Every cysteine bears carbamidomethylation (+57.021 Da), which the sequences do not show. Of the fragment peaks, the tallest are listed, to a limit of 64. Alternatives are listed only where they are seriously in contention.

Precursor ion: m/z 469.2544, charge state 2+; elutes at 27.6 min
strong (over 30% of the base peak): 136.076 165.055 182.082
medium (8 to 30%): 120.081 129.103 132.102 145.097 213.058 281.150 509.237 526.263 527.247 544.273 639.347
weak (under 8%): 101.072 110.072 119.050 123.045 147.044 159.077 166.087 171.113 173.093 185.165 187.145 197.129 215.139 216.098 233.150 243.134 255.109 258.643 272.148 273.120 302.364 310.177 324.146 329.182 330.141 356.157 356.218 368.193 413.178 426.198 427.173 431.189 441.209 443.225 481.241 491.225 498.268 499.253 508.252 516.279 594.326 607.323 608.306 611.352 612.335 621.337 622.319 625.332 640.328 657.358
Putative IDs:
* IGTGNTIVY (prob. 0.99)
Modifications: none
Mass error: +2.8 ppm
Matched intensity: 53%
Bonds covered: 6 of 8
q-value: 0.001
Organism: Legionella pneumophila
Termini: one end was not made by the enzyme
Residues whose order the peaks leave open: I1-G2, T3-G4
Ion assignments: y1 182.082, y2 281.150, b2 171.113, b4 329.182, b5 443.225, b6 544.273, b7 657.358, b5-NH3 426.198, b6-H2O 526.263, b6-NH3 527.247, b7-H2O 639.347, b7-NH3 640.328, a6 516.279, internal GT 159.077, internal TI-CO 187.145, internal TI-H2O 197.129, internal TI 215.139, internal NT 216.098, internal TGN-H2O 255.109, internal TGN 273.120, internal GTGN 330.141, Imm-Y 136.076

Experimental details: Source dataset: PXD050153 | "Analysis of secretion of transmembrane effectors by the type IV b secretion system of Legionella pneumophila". Source species: Legionella pneumophila. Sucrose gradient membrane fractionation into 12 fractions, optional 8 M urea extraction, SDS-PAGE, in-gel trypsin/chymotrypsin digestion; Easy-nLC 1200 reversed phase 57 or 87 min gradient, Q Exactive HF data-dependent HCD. The peptides result from digestion with trypsin. The technique used to fragment the peptides was HCD.